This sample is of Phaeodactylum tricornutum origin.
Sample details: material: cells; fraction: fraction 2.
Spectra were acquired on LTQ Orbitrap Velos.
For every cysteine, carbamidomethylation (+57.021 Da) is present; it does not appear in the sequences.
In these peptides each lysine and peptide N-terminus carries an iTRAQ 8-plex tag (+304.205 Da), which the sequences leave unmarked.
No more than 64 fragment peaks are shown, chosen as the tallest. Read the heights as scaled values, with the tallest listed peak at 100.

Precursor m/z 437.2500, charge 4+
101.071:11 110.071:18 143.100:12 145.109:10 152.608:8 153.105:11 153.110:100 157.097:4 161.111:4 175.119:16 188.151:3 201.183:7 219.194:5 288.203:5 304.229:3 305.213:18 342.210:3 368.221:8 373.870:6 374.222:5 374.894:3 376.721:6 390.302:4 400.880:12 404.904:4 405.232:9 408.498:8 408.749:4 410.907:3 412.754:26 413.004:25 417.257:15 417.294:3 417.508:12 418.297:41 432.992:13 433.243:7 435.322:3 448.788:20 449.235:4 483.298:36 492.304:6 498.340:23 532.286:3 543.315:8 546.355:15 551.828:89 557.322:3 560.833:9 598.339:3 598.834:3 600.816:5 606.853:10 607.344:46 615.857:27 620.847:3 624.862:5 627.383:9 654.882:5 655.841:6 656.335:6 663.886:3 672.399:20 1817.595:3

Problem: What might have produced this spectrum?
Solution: LQHS(+79.97)LREPLLR (firm)

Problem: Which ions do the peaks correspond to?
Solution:
ion	m/z
Q immonium	101.071
H immonium	110.071
y1+	175.119
y2+	288.203
tag ion	305.213
b3++	342.210
b6+++	373.870
b4-H3PO4++	376.721
a1+	390.302
y9+++	400.880
p-H3PO4++++	412.754
p-H3PO4++++ iso1	413.004
b1+	418.297
p-NH3++++	432.992
p-NH3++++ iso1	433.243
y7++	448.788
b8+++	449.235
y8-H3PO4++	483.298
y4+	498.340
y8++	532.286
b2+	546.355
y9-H3PO4++	551.828
y9++	600.816
y10-H3PO4++	615.857
y5+	627.383
y10-H2O++	655.841
y10-NH3++	656.335